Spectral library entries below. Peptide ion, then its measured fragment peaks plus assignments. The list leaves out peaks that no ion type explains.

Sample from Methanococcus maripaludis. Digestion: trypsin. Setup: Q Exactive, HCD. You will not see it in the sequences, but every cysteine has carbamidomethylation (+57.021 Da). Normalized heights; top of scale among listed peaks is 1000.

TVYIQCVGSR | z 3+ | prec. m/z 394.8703
84.045	372 Imm-Q-17
86.097	726 Imm-L/I
101.072	202 Imm-Q
133.043	229 Imm-C(cam)
136.076	491 Imm-Y
158.093	186 y1-17
173.129	588 a2
175.119	559 y1
201.124	354 b2
249.160	305 internal-YI-28
277.155	103 internal-YI
301.163	65 y3-18
302.146	77 y3-17
319.173	1000 y3
364.187	407 b3
405.214	94 internal-YIQ
418.242	351 y4
477.272	104 b4
578.273	259 y5
689.304	81 y6-17
706.332	148 y6
Estimated confidence: very high

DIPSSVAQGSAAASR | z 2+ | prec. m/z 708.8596
157.098	136 internal-PS-28
167.082	66 internal-PS-18
175.119	131 y1
185.093	248 internal-PS
201.124	422 a2
229.119	67 b2
254.114	336 internal-PSS-18
262.152	73 y2
272.125	195 internal-PSS
333.189	67 y3
371.193	132 internal-PSSV
404.226	61 y4
442.230	98 internal-PSSVA
475.265	73 y5
562.296	116 y6
570.290	75 internal-PSSVAQ
585.798	77 y13-18(2+)
594.803	698 y13(2+)
619.317	647 y7
730.351	58 y8-17
747.376	533 y8
801.387	48 y9-17
818.413	1000 y9
917.482	237 y10
1004.514	299 y11
1091.546	288 y12
1188.600	340 y13
Estimated confidence: very high

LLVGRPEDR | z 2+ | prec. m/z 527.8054
86.097	665 Imm-L/I
112.087	139 Imm-R-17
158.093	53 y1-17
175.119	1000 y1
199.181	468 a2
227.176	362 b2
290.146	480 y2
414.720	87 y7(2+)
471.263	94 y8(2+)
516.242	206 y4
518.800	72 parent-18(2+)
519.294	65 parent-17(2+)
539.367	106 b5
712.338	250 y6-17
737.468	78 a7
765.461	309 b7
811.407	285 y7-17
880.490	407 b8
924.490	75 y8-17
Estimated confidence: very high

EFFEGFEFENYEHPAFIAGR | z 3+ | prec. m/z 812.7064
175.119	96 y1
177.103	75 internal-GF-28
187.072	142 internal-EG
205.098	63 internal-GF
232.141	66 y2
249.124	639 a2
259.108	118 b2-18
277.119	593 b2
303.178	155 y3
334.140	252 internal-FEG
406.179	114 b3-18
416.263	97 y4
424.188	63 b3
563.332	95 y5
592.242	51 b5-18
634.368	67 y6
637.818	81 y11(2+)
702.341	69 y12(2+)
731.421	1000 y7
775.873	143 y13(2+)
831.391	53 y14-18(2+)
831.891	73 y14-17(2+)
840.395	108 y14(2+)
868.480	375 y8
913.930	61 y15(2+)
933.930	53 y16-17(2+)
942.440	193 y16(2+)
997.523	223 y9
1006.961	54 y17(2+)
1160.588	127 y10
1274.630	135 y11
1403.675	91 y12
1550.741	54 y13
Estimated confidence: very high

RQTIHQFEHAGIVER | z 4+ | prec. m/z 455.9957
158.093	175 y1-17
175.120	881 y1
304.162	158 y2
382.713	397 b6(2+)
386.217	180 b3
393.202	288 b9(3+)
403.231	448 y3
435.888	156 b11(3+)
471.305	278 a4
499.301	361 b4
516.317	176 y4
520.769	607 b8(2+)
573.337	1000 y5
584.796	153 y10-17(2+)
589.299	172 b9(2+)
636.360	269 b5
644.375	509 y6
1040.530	196 b8
Estimated confidence: very high